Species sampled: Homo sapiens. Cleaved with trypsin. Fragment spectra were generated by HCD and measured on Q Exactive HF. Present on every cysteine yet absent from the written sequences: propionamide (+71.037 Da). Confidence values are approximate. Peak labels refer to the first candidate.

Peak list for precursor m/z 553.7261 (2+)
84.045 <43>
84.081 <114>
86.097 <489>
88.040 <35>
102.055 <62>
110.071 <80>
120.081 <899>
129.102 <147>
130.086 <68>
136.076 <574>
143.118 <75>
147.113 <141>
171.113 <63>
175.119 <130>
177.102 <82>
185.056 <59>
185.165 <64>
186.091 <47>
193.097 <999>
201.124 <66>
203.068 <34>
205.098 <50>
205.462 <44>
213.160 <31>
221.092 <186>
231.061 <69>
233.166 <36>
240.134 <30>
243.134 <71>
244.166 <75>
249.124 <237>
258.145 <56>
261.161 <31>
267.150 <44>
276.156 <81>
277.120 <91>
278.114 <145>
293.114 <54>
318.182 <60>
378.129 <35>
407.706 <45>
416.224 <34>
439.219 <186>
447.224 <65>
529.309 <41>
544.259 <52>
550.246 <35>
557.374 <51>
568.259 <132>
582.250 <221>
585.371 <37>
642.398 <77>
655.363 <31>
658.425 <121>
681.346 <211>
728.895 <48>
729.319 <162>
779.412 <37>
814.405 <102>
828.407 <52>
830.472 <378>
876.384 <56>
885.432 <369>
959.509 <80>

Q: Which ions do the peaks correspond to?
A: 84.05 [imm E-H2O] | 88.04 [a1] | 102.06 [imm E] | 120.08 [imm F] | 136.08 [imm Y] | 175.12 [y1] | 203.07 [a2] | 231.06 [b2] | 378.13 [b3] | 582.25 [y4] | 729.32 [y5] | 876.38 [y6]

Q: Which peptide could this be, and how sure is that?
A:
* DDFFYEDR (prob. 0.95)